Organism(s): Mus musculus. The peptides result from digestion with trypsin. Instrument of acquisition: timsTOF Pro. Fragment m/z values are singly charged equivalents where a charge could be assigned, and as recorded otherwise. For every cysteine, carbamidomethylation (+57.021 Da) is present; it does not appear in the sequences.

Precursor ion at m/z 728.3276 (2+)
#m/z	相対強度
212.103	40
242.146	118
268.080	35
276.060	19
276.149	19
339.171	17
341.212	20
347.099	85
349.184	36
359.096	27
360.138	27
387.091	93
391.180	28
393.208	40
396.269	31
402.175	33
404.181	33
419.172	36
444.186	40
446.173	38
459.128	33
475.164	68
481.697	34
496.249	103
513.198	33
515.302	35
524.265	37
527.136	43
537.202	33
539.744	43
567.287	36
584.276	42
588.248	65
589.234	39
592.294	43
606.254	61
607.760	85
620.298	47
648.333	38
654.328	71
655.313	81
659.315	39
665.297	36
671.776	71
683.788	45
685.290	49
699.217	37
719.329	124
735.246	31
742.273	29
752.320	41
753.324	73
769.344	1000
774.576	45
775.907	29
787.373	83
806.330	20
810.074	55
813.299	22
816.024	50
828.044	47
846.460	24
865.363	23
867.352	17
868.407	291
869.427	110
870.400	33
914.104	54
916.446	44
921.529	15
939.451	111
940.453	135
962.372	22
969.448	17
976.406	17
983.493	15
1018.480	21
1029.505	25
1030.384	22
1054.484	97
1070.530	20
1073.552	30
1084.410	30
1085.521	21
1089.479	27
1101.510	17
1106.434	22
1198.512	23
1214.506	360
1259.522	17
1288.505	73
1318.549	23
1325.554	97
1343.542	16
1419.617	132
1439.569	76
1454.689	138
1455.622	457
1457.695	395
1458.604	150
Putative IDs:
1) LQCDAVN(+0.98)SAFSSR: 0.95
Modified residues: deamidation on N7
Chemical formula: C59H94N18O23S
Mass error: -3.7 ppm
Share of listed intensity explained: 41%
Taxon: Mus musculus
Order taken from the database: S11-R13
Ions assigned: 242.15 b2 | 347.10 int CDA | 349.18 y3 | 402.18 b3 | 496.25 y4 | 567.29 y5 | 588.25 b5 | 607.76 y11²⁺ | 654.33 y6 | 671.78 y12²⁺ | 719.33 parent-H2O²⁺ | 752.32 y7-NH3 | 769.34 y7 | 868.41 y8 | 939.45 y9 | 1054.48 y10 | 1089.48 b10-H2O | 1214.51 y11 | 1325.55 y12-NH3